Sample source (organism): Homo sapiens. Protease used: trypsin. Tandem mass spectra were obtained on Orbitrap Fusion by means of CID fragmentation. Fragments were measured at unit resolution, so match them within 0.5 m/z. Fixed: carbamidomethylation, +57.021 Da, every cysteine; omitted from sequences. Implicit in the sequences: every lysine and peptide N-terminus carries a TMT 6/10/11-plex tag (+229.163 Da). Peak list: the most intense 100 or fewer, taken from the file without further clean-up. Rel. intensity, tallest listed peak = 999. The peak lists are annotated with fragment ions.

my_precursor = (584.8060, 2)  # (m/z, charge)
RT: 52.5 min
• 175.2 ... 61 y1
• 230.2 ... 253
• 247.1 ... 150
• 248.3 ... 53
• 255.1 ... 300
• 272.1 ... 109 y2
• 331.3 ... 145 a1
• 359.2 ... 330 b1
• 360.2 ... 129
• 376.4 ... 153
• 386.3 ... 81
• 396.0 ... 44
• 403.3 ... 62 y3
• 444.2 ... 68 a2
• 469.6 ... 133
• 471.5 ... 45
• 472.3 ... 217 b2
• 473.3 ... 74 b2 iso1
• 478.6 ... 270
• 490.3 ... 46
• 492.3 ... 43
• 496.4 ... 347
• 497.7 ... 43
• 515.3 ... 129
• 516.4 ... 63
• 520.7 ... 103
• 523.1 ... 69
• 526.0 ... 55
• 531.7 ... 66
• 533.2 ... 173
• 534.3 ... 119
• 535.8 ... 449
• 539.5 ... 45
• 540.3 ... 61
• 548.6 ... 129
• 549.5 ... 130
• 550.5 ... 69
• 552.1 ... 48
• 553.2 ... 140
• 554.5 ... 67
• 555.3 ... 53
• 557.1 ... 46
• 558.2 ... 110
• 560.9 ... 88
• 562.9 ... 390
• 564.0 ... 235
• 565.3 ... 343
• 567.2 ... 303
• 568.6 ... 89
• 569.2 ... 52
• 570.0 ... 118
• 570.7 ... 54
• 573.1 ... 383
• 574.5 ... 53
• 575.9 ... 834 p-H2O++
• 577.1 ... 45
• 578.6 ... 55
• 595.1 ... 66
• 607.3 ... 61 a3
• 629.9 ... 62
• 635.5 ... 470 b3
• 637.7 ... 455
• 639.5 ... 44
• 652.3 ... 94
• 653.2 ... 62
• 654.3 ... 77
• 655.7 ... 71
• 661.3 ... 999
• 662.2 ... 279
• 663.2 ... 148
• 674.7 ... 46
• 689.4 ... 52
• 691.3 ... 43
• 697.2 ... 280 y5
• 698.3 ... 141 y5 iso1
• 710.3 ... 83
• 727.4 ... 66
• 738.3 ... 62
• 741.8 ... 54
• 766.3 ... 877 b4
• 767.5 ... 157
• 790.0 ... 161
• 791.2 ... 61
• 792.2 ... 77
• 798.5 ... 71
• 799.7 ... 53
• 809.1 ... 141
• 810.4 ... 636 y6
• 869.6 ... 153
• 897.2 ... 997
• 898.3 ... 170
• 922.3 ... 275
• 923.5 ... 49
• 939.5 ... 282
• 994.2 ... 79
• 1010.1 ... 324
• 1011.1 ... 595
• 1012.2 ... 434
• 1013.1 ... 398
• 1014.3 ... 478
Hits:
#1 ELYMMPR | 0.99
Elemental formula: C49[13C]4H86N11[15N]O13S2
Error: -0.8 ppm
Source protein: Surfeit locus protein 1 (SURF1, Q15526)
Protein positions: 131-137
Taxon: Homo sapiens
Precursor neutral mass: 1167.597 Da
Stretches of unproven order: none